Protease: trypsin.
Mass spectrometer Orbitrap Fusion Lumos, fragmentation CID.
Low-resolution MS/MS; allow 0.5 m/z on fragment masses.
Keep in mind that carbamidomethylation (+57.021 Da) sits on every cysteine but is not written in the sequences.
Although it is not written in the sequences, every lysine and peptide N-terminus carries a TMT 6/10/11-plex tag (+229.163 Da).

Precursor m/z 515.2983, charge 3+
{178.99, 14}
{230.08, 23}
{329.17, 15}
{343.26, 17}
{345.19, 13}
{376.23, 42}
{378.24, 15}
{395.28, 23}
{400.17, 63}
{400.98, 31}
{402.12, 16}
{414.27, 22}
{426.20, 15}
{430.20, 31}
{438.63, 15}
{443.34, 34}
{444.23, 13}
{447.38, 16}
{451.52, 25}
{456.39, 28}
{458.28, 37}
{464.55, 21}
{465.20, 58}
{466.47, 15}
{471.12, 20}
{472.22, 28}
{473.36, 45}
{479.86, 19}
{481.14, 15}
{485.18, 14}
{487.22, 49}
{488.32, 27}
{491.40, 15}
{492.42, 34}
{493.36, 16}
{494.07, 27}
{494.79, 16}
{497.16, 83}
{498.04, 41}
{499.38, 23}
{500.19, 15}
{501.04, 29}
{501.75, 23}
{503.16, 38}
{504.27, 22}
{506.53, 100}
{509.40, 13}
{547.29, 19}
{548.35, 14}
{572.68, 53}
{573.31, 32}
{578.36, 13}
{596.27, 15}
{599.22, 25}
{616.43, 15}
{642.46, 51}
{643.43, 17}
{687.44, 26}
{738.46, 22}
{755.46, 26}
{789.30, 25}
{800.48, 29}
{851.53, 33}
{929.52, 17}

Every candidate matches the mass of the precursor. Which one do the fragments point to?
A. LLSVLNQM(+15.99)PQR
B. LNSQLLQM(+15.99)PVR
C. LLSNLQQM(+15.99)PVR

(A)
The number of matched b and y ions is 10 for A, 2 for B and 4 for C.

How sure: 99%
Peak annotations:
y_3+ +PQR: 400.17
y_4+ +M(+15.99): 547.29
y_6+ +NQ: 789.30
y_6++: 395.28
b_1+ +L: 343.26
b_2+ +L: 456.39
b_4+ +SV: 642.46
b_5+ +L: 755.46
b_5++: 378.24
b_7++ +NQ: 499.38
b_8++ +M(+15.99): 572.68
precursor-H2O+++: 509.40
b_4+ isotope: 643.43